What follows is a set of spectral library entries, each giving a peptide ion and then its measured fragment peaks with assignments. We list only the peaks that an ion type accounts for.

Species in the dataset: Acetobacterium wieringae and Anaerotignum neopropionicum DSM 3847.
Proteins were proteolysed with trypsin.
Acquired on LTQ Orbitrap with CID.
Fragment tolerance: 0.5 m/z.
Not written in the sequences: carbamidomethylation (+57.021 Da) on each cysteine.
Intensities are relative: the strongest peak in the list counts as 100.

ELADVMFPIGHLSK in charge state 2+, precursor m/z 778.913
411.24	9	b4-H2O+
528.03	3	b5+
541.34	20	y5+
542.22	5	y5+ M+1
564.79	10	y10++
622.53	12	y11++
631.40	4	a6+
654.25	5	y6+
657.83	9	y12++
659.39	9	b6+
714.45	9	y13++
751.48	100	y7+
752.66	9	y7+ M+1
769.82	83	parent-H2O++
806.23	8	b7+
880.43	7	y8-H2O+
898.44	96	y8+
899.49	4	y8+ M+1
1011.57	4	y9-H2O+
1016.59	6	b9+
1029.49	91	y9+
1128.42	24	y10+
1243.71	5	y11+
1314.69	10	y12+
1323.48	4	b12+
How sure: near certain

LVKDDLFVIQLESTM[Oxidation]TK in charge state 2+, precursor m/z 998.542
456.19	12	b4+
571.12	14	b5+
583.24	18	y5+
684.18	21	b6+
807.33	7	y7-H2O+
825.45	40	y7+
831.55	53	b7+
892.67	78	y15++
930.38	55	b8+
931.46	9	b8+ M+1
942.42	10	y16++
953.41	61	y8+
954.47	21	y8+ M+1
1026.68	8	b9-NH3+
1043.53	58	b9+
1044.66	11	b9+ M+1
1048.47	8	y9-H2O+
1066.44	100	y9+
1148.45	9	y10-NH3+
1165.56	63	y10+
1166.45	11	y10+ M+1
1171.59	35	b10+
1312.55	67	y11+
1413.81	38	b12+
1425.81	18	y12+
1500.69	15	b13+
1540.71	21	y13+
1655.98	34	y14+
1748.70	9	b15+
How sure: near certain